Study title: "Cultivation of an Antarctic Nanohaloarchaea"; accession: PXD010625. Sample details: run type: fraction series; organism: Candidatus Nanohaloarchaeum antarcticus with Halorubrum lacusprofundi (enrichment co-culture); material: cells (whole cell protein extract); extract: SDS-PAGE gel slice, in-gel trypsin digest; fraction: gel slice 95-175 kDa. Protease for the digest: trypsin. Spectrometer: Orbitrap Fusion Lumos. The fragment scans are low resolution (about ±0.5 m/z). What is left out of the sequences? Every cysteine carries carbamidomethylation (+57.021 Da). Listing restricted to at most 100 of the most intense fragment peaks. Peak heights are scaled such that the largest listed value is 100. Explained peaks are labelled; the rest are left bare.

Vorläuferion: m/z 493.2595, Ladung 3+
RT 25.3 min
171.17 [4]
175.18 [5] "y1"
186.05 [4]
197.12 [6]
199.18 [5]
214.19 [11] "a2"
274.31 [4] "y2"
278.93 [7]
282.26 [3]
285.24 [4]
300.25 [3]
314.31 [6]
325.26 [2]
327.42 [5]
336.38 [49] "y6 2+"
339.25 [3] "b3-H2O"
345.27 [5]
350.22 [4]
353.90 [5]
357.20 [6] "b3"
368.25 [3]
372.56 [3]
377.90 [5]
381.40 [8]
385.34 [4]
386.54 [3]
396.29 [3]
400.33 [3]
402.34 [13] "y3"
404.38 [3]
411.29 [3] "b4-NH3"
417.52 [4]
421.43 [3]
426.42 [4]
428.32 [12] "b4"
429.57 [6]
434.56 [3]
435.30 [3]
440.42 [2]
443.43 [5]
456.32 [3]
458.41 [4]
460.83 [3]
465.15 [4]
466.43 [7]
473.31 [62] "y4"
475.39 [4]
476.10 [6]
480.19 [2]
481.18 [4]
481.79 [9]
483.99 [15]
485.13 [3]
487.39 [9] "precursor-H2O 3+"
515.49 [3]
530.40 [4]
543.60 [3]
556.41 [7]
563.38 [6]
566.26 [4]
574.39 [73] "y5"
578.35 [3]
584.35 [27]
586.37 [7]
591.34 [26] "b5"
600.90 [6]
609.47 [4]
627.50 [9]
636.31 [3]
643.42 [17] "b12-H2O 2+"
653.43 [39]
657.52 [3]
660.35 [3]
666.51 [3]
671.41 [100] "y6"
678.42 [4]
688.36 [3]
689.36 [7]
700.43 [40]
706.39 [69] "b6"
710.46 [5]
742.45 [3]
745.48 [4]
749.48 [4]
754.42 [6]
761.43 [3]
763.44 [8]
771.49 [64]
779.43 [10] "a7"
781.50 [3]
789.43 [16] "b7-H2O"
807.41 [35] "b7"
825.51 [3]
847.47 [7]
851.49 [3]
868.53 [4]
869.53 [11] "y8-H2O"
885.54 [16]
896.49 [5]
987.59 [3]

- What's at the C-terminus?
  Arginine, i.e. R.

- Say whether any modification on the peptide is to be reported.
  Nope.

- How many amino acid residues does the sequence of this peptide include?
  Length: 13 residues.

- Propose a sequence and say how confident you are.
  KLDAYDTPTAQVR [99%]